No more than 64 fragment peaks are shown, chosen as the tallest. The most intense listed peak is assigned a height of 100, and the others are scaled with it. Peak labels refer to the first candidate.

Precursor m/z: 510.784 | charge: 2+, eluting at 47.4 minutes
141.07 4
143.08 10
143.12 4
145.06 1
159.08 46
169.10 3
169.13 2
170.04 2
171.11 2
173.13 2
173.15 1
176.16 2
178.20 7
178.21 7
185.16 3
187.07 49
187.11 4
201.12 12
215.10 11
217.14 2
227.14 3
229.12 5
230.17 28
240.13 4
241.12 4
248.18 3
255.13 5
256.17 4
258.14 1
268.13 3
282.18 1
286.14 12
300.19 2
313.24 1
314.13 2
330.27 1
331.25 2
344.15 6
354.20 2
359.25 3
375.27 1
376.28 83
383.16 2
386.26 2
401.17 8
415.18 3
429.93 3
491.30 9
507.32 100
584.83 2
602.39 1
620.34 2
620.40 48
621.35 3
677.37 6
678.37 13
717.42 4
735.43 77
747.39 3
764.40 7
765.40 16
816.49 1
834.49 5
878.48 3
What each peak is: 143.12: int AV-CO | 159.08: a2 | 171.11: int AV | 187.07: b2 | 187.11: int VD-CO | 201.12: int DL-CO | 215.10: int VD | 229.12: int DL | 230.17: intact tag | 258.14: a3 | 268.13: b3-H2O | 286.14: b3 | 359.25: y1-NH3 | 376.28: y1 | 383.16: b4-H2O | 401.17: b4 | 507.32: y2 | 602.39: y3-H2O | 620.40: y3 | 717.42: y4-H2O | 735.43: y4 | 816.49: y5-H2O | 834.49: y5
Proposed peptide: DAVDLMK[TMT6plex] (0.98)
Modified residues: a TMT 6/10/11-plex tag on K7
Chemical formula: C41[13C]4H78N9[15N]O14S
Calculated mass: 1019.5524 Da
Intensity explained: 77%
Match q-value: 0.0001
Protein match: Serine hydrolase BPHL (Bphl, Q8R164)
Residues: 120-126
Organism: Mus musculus

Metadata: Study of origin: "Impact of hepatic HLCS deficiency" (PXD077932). The biological material was derived from Mus musculus. The sample: run type: fraction series; material: liver; genotype: Hlcs floxed; time: 24 h fasted; tmt mix: eGFP-injected control and iCre-injected Hlcs liver knockout; fraction: 10. Protein digestion was performed with trypsin. Fragment spectra were generated by HCD and measured on Orbitrap Fusion Lumos.